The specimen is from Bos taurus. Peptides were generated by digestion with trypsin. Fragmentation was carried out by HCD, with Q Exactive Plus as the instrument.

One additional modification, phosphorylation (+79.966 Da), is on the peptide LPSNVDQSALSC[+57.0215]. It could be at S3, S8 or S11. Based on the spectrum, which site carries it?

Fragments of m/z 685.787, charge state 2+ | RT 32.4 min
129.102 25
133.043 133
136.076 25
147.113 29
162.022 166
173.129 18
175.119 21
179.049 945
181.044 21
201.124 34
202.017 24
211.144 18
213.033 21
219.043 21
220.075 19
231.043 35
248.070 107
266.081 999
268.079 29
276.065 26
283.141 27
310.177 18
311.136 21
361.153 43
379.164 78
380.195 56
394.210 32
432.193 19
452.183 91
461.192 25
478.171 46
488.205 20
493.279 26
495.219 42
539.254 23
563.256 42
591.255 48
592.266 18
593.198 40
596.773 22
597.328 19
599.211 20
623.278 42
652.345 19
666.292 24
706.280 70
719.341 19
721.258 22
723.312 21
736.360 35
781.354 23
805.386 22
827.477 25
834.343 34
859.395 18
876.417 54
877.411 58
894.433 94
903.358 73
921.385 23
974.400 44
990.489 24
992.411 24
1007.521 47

With the modification on S3 there is a fit to b5 at 591.255, b6 at 706.280 and b7 at 834.343; with it on S8 there is not. A fit to y2 at 266.081, y3 at 379.164 and b6 at 706.280 is obtained with S3 and not with S11. LPS[+79.9663]NVDQSALSC[+57.0215], modified at S3.

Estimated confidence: very strong, 99%
Fragment matches:
y1 179.05
y2 266.08
y3 379.16
b2 211.14
b5 591.26
b6 706.28
b7 834.34
b8 921.39
b9 992.41
y2-H2O 248.07
y3-H2O 361.15
y4-H2O 432.19
b4-H3PO4 394.21
b5-H3PO4 493.28
b7-H3PO4 736.36
b8-H2O 903.36
b9-H3PO4 894.43
b9-H2O 974.40
b10-H3PO4 1007.52
a5 563.26
internal LS-CO 173.13
internal LS 201.12
internal PS[+79.9663]NV 478.17
internal PS[+79.9663]NVD 593.20
internal PS[+79.9663]NVDQ 721.26
immonium C(cam) 133.04